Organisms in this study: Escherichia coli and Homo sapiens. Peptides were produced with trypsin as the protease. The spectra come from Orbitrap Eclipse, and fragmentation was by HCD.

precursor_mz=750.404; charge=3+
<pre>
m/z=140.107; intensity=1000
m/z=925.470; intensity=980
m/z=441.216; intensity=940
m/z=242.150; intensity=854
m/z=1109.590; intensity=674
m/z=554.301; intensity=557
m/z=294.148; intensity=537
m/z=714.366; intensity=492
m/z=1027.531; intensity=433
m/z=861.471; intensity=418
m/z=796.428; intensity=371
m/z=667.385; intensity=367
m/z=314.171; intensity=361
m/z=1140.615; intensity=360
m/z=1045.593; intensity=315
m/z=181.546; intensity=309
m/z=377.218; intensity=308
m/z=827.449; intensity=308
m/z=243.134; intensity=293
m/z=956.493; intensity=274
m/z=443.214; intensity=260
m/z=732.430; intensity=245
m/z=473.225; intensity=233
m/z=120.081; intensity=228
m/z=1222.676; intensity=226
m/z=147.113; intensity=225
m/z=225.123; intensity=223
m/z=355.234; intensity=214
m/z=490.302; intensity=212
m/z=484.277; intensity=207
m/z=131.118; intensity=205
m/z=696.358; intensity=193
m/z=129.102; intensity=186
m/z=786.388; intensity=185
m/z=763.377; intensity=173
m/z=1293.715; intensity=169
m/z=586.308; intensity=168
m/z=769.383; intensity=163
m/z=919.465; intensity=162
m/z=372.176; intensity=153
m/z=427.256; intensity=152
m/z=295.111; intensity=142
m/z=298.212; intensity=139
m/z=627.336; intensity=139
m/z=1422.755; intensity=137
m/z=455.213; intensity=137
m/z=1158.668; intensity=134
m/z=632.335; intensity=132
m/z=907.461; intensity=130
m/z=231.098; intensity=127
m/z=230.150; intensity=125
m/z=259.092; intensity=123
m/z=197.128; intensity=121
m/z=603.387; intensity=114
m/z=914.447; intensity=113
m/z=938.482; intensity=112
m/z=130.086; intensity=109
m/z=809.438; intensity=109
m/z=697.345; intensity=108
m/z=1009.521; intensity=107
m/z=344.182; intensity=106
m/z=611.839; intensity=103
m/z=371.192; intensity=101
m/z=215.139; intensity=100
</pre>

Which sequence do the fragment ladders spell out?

The precursor at m/z 750.404 with charge 3+ has a neutral mass of 2248.190 Da.

Starting from water plus a proton (19.018), the y series reads from the C-terminus:
y1 147.113: +128.095 = K
y2 294.148: +147.035 = M(+15.99)
y3 441.216: +147.068 = F
y4 554.301: +113.085 = L/I
y5 667.385: +113.084 = L/I
y6 796.428: +129.043 = E
y7 925.470: +129.042 = E
y(n) 1109.590: +184.120 = possibly A + L/I (order not shown)
y(n) 1222.676: +113.086 = L/I
y(n) 1293.715: +71.039 = A
y(n) 1422.755: +129.040 = E
Going from the last y ion to the whole peptide (MH+): 826.44 = a gap of unknown composition

Reading from the N-terminal end, the b series starts at a proton (1.007):
b2 242.150: +241.143 = possibly L/I + Q (order not shown)
b3 355.234: +113.084 = L/I
b4 484.277: +129.043 = E
b6 714.366: +230.089 = possibly E + T, or M + V (order not shown)
b7 827.449: +113.083 = L/I
b8 956.493: +129.044 = E
b9 1027.531: +71.038 = A
b10 1140.615: +113.084 = L/I

Together the steps give (241.143 Da)LE(230.089 Da)LEAL(184.120 Da)EELLFM(ox)K, with each open stretch written as its mass. L = Leu or Ile.

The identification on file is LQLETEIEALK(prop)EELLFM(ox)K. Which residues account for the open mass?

LQ weighs 241.143, for the gap of 241.143.
TE weighs 230.090, for the gap of 230.089.
K(prop) weighs 184.121, for the gap of 184.120.
Total: 2248.191 Da calculated, 2248.190 Da from the precursor.

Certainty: highly likely
Matched peaks: {"120.081": "imm. F", "129.102": "y1-H2O", "130.086": "y1-NH3", "147.113": "y1", "215.139": "int(LE-CO)", "225.123": "b2-NH3", "230.150": "y2-CH4SO", "231.098": "int(ET)", "242.150": "b2", "243.134": "int(LE)", "259.092": "int(EE)", "294.148": "y2", "295.111": "int(FM(ox))", "298.212": "int(LK(prop))", "314.171": "int(K(prop)E)", "344.182": "int(LET)", "355.234": "b3", "371.192": "int(QLE)", "372.176": "int(EIE)", "377.218": "y3-CH4SO", "427.256": "int(LK(prop)E)", "441.216": "y3", "443.214": "int(K(prop)EE)", "473.225": "int(LETE)", "484.277": "b4", "490.302": "y4-CH4SO", "554.301": "y4", "603.387": "y5-CH4SO", "611.839": "y9²⁺", "667.385": "y5", "696.358": "b6-H2O", "697.345": "b6-NH3", "714.366": "b6", "732.430": "y6-CH4SO", "796.428": "y6", "809.438": "b7-H2O", "827.449": "b7", "861.471": "y7-CH4SO", "907.461": "y7-H2O", "925.470": "y7", "938.482": "b8-H2O", "956.493": "b8", "1009.521": "b9-H2O", "1027.531": "b9", "1045.593": "y8-CH4SO", "1109.590": "y8", "1140.615": "b10", "1222.676": "y9", "1293.715": "y10", "1422.755": "y11"}